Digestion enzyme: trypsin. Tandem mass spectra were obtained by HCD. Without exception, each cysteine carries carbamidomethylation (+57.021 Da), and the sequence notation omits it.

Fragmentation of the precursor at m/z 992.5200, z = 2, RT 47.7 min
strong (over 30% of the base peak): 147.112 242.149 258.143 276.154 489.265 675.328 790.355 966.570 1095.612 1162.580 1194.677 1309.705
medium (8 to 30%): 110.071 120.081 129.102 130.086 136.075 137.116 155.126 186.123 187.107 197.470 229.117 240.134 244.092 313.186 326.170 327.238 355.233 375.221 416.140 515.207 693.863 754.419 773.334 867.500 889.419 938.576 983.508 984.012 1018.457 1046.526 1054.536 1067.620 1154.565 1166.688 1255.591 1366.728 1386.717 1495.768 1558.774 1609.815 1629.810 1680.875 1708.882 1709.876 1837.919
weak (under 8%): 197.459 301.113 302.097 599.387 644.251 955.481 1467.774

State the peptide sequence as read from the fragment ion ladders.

Precursor (2+) at m/z 992.5200: neutral mass 1983.025 Da.

Take water plus a proton (19.018) as the start and read the y series from the C-terminus:
y1 147.112: +128.094 = K
y2 276.154: +129.042 = E
y3 375.221: +99.067 = V
y4 489.265: +114.044 = N
y? 675.328: +186.063 = a gap that may be W, or A + D, or E + G (this step gives no order)
y? 790.355: +115.027 = perhaps D
y? 889.419: +99.064 = V
y? 1018.457: +129.038 = E
y? 1386.717: +368.260 = an unread stretch
y? 1558.774: +172.057 = a gap that may be D + G (this step gives no order)
y? 1629.810: +71.036 = A
Delta mass, final y ion to intact peptide (MH+): 354.22 = an unread stretch

b ladder from the N-terminus, baseline proton = 1.007:
b? 242.149: +241.142 = a gap that may be L/I + Q (this step gives no order)
b? 355.233: +113.084 = L/I
b? 754.419: +399.186 = an unread stretch
b? 867.500: +113.081 = L/I
b? 966.570: +99.070 = V
b? 1095.612: +129.042 = E
b? 1194.677: +99.065 = V
b? 1309.705: +115.028 = perhaps D
b? 1366.728: +57.023 = G
b? 1495.768: +129.040 = E
b? 1609.815: +114.047 = N
b? 1708.882: +99.067 = V
b? 1837.919: +129.037 = E
MH+ minus water minus the last b ion: 128.10 = K

b 754.419 plus y 1386.717 differs from the neutral mass plus two protons by 156.10 = R

These singly charged ions give only part of the sequence: {241.142}LA{172.057}RLVEV{115.028}GENVEK. L is written for L/I.

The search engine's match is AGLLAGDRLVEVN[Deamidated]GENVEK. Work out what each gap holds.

241.142: AGL, 241.143 by calculation
172.057: GD, 172.048 by calculation
115.028: N[Deamidated], 115.027 by calculation
Calculated mass 1983.027 Da; observed 1983.025 Da.

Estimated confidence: very high, 99%
Peak annotations: 129.102: y1-H2O, 130.086: y1-NH3, 147.112: y1, 229.117: int VE, 242.149: b3, 244.092: int EN, 258.143: y2-H2O, 276.154: y2, 301.113: int GEN, 302.097: int N[Deamidated]GE, 327.238: a4, 355.233: b4, 375.221: y3, 416.140: int N[Deamidated]GEN, 489.265: y4, 675.328: y6, 693.863: y12^2+, 754.419: b8, 773.334: y7-NH3, 790.355: y7, 867.500: b9, 889.419: y8, 938.576: a10, 966.570: b10, 983.508: parent-H2O^2+, 984.012: parent-NH3^2+, 1018.457: y9, 1067.620: a11, 1095.612: b11, 1166.688: a12, 1194.677: b12, 1309.705: b13, 1366.728: b14, 1386.717: y12, 1467.774: a15, 1495.768: b15, 1558.774: y14, 1609.815: b16, 1629.810: y15, 1680.875: a17, 1708.882: b17, 1709.876: b17 13C, 1837.919: b18